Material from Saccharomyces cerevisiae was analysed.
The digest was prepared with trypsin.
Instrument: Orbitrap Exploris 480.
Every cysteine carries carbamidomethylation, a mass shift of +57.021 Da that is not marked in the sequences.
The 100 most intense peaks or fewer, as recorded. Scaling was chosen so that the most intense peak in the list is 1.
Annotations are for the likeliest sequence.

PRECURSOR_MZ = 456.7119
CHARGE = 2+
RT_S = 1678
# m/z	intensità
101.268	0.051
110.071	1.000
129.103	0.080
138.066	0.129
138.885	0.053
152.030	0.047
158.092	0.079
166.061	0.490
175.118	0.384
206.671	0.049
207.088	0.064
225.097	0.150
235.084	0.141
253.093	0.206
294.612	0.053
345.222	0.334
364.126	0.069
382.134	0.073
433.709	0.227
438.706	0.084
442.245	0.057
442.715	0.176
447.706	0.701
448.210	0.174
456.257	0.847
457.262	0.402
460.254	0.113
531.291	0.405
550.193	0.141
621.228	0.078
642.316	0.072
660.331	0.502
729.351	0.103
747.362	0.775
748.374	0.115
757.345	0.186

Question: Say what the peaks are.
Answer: 175.12 y1 +R; 345.22 y3 +AV; 460.25 y4 +D; 531.29 y5 +A; 660.33 y6 +E; 747.36 y7 +S; 166.06 b1 +(fo)-H; 253.09 b2 +S; 382.13 b3 +E; 158.09 y1-NH3; 442.25 y4-H2O; 642.32 y6-H2O; 729.35 y7-H2O; 235.08 b2-H2O; 364.13 b3-H2O; 550.19 b5-H2O; 621.23 b6-H2O; 138.07 a1; 225.10 a2; 447.71 precursor-H2O 2+; 110.07 imm(H); 448.21 precursor-H2O 2+ M+1

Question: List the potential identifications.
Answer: {"(fo)-HSEADAVR": 0.90}

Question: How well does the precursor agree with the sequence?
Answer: The m/z should be 456.7121 in theory, so the error is -0.5 ppm.